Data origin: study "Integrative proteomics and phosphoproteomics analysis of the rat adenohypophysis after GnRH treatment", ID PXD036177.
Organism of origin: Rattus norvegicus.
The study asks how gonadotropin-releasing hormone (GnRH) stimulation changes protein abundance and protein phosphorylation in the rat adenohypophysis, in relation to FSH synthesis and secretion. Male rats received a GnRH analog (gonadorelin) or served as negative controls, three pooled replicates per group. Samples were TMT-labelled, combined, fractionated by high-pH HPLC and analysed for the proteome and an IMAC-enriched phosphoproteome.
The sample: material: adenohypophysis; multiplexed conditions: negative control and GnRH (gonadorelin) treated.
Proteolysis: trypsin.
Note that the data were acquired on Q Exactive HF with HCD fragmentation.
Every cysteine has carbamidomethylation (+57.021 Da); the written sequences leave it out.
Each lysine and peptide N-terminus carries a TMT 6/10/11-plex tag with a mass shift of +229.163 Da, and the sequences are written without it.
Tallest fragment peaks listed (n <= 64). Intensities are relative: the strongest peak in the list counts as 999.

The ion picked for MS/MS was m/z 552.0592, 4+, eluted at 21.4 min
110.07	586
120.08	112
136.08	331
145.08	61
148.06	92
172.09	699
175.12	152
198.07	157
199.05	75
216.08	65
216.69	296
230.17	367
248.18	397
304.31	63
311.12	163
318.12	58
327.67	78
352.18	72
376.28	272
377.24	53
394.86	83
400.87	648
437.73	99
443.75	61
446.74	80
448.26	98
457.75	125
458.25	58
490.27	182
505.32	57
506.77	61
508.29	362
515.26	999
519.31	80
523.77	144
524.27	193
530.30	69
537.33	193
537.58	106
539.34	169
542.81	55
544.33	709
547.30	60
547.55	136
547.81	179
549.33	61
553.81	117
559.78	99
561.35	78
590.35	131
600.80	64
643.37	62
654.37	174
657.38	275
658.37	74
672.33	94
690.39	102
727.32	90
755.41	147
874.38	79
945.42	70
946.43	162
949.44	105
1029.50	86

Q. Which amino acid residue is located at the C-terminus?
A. Lysine (K)

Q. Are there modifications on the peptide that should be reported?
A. The answer is no.

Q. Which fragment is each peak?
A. 376.28 [y1], 539.34 [y2], 654.37 [y3], 755.41 [y4], 446.74 [y5++], 559.78 [y7++], 544.33 [b6++], 657.38 [b8++], 437.73 [y5-H2O++], 547.55 [precursor-H2O++++], 547.81 [precursor-NH3++++], 110.07 [H immonium], 136.08 [Y immonium], 230.17 [whole tag]

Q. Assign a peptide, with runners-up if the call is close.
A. TANKVDPEHTDYK
Match confidence: 99%

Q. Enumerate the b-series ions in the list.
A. b6 and b8.

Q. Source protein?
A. Phosphatidylinositol polyphosphate 5-phosphatase type IV (Inpp5e, Q9WVR1), residues 212 to 224; number of other genes with the same peptide: 1.

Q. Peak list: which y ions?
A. y1, y2, y3, y4, y5 and y7.

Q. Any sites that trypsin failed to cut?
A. The missed-cleavage count is 1, with no cut after K4.